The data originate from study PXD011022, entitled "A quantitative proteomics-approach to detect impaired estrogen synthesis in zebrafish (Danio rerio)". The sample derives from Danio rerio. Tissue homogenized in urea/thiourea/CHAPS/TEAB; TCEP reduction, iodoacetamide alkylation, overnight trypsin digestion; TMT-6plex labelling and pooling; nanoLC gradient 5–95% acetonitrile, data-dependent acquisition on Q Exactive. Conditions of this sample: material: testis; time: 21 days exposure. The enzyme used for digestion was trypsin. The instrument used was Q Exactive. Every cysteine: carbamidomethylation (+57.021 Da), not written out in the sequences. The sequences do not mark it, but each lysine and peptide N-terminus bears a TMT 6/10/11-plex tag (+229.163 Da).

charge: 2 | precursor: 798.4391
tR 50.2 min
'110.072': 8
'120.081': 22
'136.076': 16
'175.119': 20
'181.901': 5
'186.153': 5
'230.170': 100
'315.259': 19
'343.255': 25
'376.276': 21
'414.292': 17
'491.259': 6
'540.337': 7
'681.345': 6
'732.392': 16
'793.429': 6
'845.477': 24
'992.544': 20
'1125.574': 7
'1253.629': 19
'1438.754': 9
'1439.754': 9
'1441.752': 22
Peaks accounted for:
  120.081 immonium F
  175.119 y1
  230.170 tag ion
  315.259 a1
  343.255 b1
  414.292 b2
  491.259 y5
  732.392 b5
  845.477 b6
  992.544 b7
  1125.574 y10
  1253.629 y12
Peptide candidates: {"LAGCTIFITGASR": 0.99}
Formula: C67[13C]4H119N18[15N]O20S; Precursor mass error: -4.2 ppm; Matched intensity: 72%; Cleavages seen: 8 of 12; From protein: Hydroxysteroid dehydrogenase-like protein 2 (hsdl2, Q6P5L8); Location: 8-20; Residues the ladder does not order: C4-T5, T9-S12